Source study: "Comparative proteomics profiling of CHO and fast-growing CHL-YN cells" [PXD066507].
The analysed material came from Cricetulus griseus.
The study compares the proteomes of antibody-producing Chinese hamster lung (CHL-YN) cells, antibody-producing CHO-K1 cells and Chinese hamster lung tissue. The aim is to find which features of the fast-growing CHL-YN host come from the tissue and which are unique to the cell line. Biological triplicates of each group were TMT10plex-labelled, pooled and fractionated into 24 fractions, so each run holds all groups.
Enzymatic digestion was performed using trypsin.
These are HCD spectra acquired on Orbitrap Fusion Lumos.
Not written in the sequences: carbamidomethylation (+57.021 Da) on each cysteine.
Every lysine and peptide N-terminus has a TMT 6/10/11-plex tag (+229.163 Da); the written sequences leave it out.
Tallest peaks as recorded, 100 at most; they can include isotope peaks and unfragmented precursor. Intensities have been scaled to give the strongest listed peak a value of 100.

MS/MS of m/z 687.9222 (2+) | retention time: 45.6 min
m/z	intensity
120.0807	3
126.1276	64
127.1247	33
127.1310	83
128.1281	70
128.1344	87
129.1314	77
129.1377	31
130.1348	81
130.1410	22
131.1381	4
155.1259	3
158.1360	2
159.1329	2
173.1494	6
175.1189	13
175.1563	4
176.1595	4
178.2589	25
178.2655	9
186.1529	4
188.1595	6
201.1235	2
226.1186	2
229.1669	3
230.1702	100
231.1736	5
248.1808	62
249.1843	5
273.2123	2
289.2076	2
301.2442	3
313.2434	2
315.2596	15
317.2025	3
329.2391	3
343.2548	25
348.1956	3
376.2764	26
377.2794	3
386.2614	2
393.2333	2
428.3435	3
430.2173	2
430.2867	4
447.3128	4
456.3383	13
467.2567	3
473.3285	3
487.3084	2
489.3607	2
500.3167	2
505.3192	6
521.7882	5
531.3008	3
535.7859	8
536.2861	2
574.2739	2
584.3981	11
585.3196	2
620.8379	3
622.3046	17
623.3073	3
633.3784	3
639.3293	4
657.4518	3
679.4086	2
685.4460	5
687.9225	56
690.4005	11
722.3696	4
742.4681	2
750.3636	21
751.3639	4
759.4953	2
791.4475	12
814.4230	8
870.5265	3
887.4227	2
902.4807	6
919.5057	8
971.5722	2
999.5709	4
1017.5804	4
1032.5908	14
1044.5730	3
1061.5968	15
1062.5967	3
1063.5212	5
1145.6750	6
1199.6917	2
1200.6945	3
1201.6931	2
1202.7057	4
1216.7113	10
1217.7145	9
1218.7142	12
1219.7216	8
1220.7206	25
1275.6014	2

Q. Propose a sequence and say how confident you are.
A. LLQTGQEK
Probability correct: 0.99

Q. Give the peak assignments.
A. y1 = 376.2764, y2 = 505.3192, y3 = 633.3784, y4 = 690.4005, y5 = 791.4475, y6 = 919.5057, y7 = 1032.5908, b1 = 343.2548, b2 = 456.3383, b3 = 584.3981, b4 = 685.4460, b5 = 742.4681, b6 = 870.5265, b7 = 999.5709, y2-H2O = 487.3084, y6-NH3 = 902.4807, a1 = 315.2596, a2 = 428.3435, a4 = 657.4518, a7 = 971.5722, prec-NH3++ = 679.4086, prec++ = 687.9225, cleaved tag = 230.1702, tag reporter = 126.1276, tag reporter = 127.1247, tag reporter = 127.1310, tag reporter = 128.1281, tag reporter = 128.1344, tag reporter = 129.1314, tag reporter = 129.1377, tag reporter = 130.1348, tag reporter = 130.1410, tag reporter = 131.1381, cleaved tag isotope = 231.1736, y1 isotope = 377.2794